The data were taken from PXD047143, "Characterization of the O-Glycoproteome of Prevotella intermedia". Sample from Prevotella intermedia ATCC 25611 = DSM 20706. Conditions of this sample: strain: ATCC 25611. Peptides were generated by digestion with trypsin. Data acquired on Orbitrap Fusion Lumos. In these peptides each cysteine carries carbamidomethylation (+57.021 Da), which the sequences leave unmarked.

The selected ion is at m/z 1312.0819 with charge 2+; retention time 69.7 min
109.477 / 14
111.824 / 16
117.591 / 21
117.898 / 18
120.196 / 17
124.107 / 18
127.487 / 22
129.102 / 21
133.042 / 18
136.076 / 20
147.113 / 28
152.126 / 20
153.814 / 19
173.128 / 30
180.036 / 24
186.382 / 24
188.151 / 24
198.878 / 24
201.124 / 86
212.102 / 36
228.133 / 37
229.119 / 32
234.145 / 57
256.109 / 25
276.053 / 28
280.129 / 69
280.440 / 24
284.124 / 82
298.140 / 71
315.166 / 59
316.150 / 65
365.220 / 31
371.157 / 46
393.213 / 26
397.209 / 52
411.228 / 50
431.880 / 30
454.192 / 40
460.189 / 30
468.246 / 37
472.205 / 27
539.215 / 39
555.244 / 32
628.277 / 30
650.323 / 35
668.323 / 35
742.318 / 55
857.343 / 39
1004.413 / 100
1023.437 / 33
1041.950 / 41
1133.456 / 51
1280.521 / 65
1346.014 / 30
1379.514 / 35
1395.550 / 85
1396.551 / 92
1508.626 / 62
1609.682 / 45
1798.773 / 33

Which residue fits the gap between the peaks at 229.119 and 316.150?
The step is 87.031; serine (S) has residue mass 87.032 and matches it.

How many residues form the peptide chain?
Peptide length = 23 residues.

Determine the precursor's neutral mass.
2622.149 Da, calculated as (m/z − 1.00728) × 2.

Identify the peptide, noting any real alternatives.
EVSLNPGESTTIDFEFDNCAYSK
P(correct): 99%

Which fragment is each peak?
129.102 (y1-H2O) | 133.042 (immonium C(cam)) | 136.076 (immonium Y) | 147.113 (y1) | 201.124 (a2) | 212.102 (internal NP) | 228.133 (internal LN) | 229.119 (b2) | 234.145 (y2) | 284.124 (internal PGE) | 298.140 (b3-H2O) | 315.166 (internal SLN) | 316.150 (b3) | 371.157 (internal PGES) | 397.209 (y3) | 411.228 (b4-H2O) | 468.246 (y4) | 472.205 (internal PGEST) | 539.215 (internal DFEF) | 628.277 (y5) | 742.318 (y6) | 857.343 (y7) | 1004.413 (y8) | 1133.456 (y9) | 1280.521 (y10) | 1395.550 (y11) | 1396.551 (y11 13C) | 1508.626 (y12) | 1609.682 (y13)

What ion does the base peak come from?
At m/z 1004.413: y8, corresponding to the last 8 residues (FDNCAYSK), charge 1+.

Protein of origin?
Trypsin (CTI16_05770, A0AAJ3RKW2), residues 691 to 713; number of other genes with the same peptide: 3.